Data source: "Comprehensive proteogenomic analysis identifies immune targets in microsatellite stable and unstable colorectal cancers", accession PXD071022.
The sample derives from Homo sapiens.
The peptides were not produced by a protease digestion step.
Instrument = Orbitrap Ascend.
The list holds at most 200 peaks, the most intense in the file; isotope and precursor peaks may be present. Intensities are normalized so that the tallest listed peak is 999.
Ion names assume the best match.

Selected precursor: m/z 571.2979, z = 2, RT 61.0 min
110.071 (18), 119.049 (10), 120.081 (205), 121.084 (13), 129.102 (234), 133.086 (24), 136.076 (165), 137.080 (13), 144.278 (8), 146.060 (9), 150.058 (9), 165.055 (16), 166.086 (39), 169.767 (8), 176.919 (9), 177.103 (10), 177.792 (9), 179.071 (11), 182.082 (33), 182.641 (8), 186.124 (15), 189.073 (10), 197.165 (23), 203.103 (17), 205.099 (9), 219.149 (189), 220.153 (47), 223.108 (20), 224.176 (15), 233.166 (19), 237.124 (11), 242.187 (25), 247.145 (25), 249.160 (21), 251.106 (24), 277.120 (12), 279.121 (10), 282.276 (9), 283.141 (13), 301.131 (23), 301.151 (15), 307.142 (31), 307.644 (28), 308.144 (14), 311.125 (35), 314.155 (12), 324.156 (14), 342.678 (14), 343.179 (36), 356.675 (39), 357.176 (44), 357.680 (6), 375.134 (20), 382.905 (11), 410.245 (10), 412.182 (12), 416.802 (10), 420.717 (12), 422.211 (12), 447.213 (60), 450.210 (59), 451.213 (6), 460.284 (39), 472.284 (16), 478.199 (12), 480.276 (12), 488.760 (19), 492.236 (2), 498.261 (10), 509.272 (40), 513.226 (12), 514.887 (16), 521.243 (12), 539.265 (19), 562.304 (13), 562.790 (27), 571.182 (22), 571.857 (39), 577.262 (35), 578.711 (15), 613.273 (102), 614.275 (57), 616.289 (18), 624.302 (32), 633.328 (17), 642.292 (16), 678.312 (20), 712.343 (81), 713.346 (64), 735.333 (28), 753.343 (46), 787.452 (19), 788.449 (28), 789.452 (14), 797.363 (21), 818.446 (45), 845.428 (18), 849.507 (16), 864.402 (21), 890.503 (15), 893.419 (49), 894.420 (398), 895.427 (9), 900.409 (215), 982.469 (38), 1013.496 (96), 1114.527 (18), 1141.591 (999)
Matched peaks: 1141.591 = parent; 900.409 = y8; 120.081 = immonium F; 1013.496 = y9; 753.343 = y7; 818.446 = b7; 509.272 = y5; 166.086 = y1; 624.302 = y6; 735.333 = y7-18; 562.790 = parent-17^2; 242.187 = b2; 223.108 = y2; 488.760 = b9^2; 633.328 = b5; 224.176 = b2-18; 301.151 = int DGK; 324.156 = y3; 121.084 = immonium F M+1; 205.099 = y2-18
Potential peptides:
- KLFEDGKTGF, probability 99%
PTMs: none
Theoretical neutral mass: 1140.5815 Da
Share of listed intensity explained: 40%
Cleavages seen: 8 of 9
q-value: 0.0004
Source protein: Probable ATP-dependent RNA helicase DDX52 (DDX52, Q9Y2R4)
Organism: Homo sapiens
Precursor neutral mass: 1140.581 Da